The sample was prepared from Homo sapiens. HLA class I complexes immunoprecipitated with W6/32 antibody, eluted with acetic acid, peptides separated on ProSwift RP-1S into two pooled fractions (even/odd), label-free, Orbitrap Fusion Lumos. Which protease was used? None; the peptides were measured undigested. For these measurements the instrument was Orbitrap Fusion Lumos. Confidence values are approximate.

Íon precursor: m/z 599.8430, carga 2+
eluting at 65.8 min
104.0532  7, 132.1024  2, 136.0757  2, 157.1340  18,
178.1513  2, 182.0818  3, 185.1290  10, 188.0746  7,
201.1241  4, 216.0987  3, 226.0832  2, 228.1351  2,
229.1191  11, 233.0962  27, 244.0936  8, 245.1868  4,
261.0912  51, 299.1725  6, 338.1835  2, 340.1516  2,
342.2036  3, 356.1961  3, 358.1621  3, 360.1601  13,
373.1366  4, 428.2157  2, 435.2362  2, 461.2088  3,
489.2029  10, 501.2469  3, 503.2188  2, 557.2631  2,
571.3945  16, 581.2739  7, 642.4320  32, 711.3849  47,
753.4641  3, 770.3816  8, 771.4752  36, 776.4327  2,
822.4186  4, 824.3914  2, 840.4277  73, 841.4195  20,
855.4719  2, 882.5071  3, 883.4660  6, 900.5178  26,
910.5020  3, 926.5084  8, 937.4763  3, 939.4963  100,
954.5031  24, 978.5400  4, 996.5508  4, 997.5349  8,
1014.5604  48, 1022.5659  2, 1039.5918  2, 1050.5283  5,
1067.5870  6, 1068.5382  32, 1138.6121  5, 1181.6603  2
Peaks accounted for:
132.1024: y1
157.1340: a2
185.1290: b2
245.1868: y2
299.1725: b3
373.1366: internal-NEE
428.2157: b4
557.2631: b5
571.3945: y5
642.4320: y6
753.4641: y7-18
771.4752: y7
824.3914: b8-17
841.4195: b8
882.5071: y8-18
900.5178: y8
926.5084: a9
937.4763: b9-17
954.5031: b9
996.5508: y9-18
997.5349: y9-17
1014.5604: y9
1039.5918: a10
1067.5870: b10
Candidate: ALNEEAGRLLL (confident, 99%)
Mods: none | Molecular formula: C52H91N15O17 | Calculated monoisotopic mass: 1197.6717 Da | Precursor error: -0.2 ppm | Cleavages seen: 8 of 10 | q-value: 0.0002 | Source protein: Ubiquitin-conjugating enzyme E2 S (UBE2S, Q16763) | Taxon: Homo sapiens | Residues whose order the peaks leave open: A1-L2, G7-R8
Probably mixed in: MEVELPYRY/2 at m/z 600.29, with y1 182.0818, b2 261.0912, y2 338.1835, b3 360.1601, b4 489.2029, y3 501.2469, y5 711.3849, y6 840.4277, y7 939.4963, y8 1068.5382